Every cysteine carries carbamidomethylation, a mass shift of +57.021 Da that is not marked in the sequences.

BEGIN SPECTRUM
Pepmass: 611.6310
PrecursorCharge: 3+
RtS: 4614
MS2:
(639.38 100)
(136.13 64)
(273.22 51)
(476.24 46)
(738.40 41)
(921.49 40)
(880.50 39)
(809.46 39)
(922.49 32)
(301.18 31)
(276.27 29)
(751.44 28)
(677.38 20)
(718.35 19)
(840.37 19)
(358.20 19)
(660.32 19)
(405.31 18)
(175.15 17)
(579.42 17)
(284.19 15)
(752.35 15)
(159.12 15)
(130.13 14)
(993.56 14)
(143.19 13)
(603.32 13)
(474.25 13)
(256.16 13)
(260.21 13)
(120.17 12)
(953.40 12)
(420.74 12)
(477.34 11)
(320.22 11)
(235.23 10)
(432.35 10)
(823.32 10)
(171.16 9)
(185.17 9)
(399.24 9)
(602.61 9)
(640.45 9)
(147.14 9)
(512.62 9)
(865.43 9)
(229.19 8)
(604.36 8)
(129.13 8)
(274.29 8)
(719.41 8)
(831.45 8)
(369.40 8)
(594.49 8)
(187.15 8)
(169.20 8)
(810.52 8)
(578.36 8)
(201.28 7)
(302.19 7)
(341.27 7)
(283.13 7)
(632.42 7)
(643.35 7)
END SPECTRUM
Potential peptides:
1) YDANNVYLAAVYAETR [very strong]
Modifications: none
Error: -1.6 ppm
Bonds covered: 11 of 15
Residues the ladder does not order: Y1-N5
Peak assignments:
mz,ion
175.15,y1
276.27,y2
405.31,y3
476.24,y4
639.38,y5
320.22,y5++
738.40,y6
809.46,y7
880.50,y8
993.56,y9
578.36,b5
677.38,b6
840.37,b7
953.40,b8
660.32,b6-NH3
823.32,b7-NH3
136.13,immonium Y
640.45,y5 isotope
810.52,y7 isotope

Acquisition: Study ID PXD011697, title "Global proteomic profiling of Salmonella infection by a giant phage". Sample from Salmonella phage SPN3US. Conditions of this sample: material: cells; medium: M9CA medium with glucose. Cleavage enzyme: trypsin. Spectra from Orbitrap Fusion Lumos. Fragment tolerance: 0.5 m/z.